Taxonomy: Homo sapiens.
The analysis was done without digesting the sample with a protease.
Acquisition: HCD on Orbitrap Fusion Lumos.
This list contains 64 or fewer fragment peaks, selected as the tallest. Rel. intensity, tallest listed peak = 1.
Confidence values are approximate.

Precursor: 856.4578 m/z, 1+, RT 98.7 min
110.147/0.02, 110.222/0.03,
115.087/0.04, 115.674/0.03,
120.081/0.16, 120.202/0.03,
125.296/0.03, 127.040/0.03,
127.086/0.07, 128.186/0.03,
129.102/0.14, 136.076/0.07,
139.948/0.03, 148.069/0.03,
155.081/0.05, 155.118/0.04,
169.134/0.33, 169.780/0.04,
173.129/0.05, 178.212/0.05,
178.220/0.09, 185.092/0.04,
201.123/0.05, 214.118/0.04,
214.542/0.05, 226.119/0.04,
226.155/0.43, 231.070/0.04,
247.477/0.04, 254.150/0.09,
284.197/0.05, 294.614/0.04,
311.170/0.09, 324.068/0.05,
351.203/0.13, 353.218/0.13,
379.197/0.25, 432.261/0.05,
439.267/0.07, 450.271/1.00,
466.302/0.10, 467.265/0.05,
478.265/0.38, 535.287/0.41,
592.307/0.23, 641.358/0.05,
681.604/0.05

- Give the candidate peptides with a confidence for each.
  (pyro)-QLGPVGGVF
Estimated probability: 95%
Other candidates: n/a

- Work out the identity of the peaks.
  450.271: a5
535.287: b6
478.265: b5
379.197: b4
592.307: b7
120.081: immonium F
351.203: a4
254.150: a3
311.170: int GPVG
214.118: int VGG